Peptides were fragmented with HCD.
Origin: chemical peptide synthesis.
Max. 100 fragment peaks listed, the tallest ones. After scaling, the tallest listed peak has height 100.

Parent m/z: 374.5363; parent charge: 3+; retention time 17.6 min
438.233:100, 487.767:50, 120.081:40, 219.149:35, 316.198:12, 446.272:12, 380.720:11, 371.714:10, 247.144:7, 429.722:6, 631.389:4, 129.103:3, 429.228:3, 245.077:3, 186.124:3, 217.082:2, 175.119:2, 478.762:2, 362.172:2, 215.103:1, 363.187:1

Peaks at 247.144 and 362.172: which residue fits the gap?
Gap of 115.028 observed, consistent with residue mass 115.027 for aspartate (D).

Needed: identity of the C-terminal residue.
The residue is arginine (R).

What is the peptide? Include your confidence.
{"FVDEGKATVR": "99%"}

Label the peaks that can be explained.
120.081 = F immonium; 175.119 = y1; 186.124 = int GK; 215.103 = int VD; 217.082 = int DE-CO; 219.149 = a2; 245.077 = int DE; 247.144 = b2; 316.198 = y6^2; 362.172 = b3; 371.714 = y7-H2O^2; 380.720 = y7^2; 429.228 = y8-H2O^2; 429.722 = y8-NH3^2; 438.233 = y8^2; 446.272 = y4; 478.762 = y9-H2O^2; 487.767 = y9^2; 631.389 = y6

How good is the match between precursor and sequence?
m/z calculated: 374.5365. Resulting error: -0.5 ppm.

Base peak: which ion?
You are looking at y8^2 at m/z 438.233, which corresponds to the last 8 residues (DEGKATVR), charge 2+.

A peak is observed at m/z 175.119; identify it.
The peak at m/z 175.119 is the ion y1, which here means the last residue (R), charge 1+.